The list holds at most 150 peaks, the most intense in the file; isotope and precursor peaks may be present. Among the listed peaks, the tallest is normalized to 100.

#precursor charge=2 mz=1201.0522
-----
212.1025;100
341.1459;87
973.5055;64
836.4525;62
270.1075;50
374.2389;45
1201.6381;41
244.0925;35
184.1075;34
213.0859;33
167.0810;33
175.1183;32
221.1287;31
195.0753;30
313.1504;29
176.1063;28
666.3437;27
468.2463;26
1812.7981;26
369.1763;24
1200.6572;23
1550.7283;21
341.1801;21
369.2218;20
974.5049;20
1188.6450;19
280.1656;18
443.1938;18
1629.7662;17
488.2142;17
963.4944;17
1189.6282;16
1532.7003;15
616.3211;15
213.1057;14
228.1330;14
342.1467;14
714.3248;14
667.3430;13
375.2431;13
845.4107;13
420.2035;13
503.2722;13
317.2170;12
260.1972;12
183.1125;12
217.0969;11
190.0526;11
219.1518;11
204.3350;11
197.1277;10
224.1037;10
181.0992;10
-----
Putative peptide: FTPNEFDSFDEVHGLYEGGIK (fairly confident)
Mods: none | Monoisotopic mass: 2400.0910 Da | Share of listed intensity explained: 40% | Cleavages seen: 7 of 20 | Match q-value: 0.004 | Observed mass: 2400.090 Da
Assigned peaks:
internal-PNE	341.1459
y9	973.5055
y8	836.4525
y4	374.2389
internal-EGG	244.0925
a2	221.1287
internal-TPN	313.1504
y6	666.3437
y14	1550.7283
y9 13C	974.5049
b4-NH3	443.1938
internal-PNEF	488.2142
internal-GGI	228.1330
internal-PNE 13C	342.1467
y6 13C	667.3430
y4 13C	375.2431
y3	317.2170
y2	260.1972

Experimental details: The proteins were cleaved with trypsin. These are HCD spectra.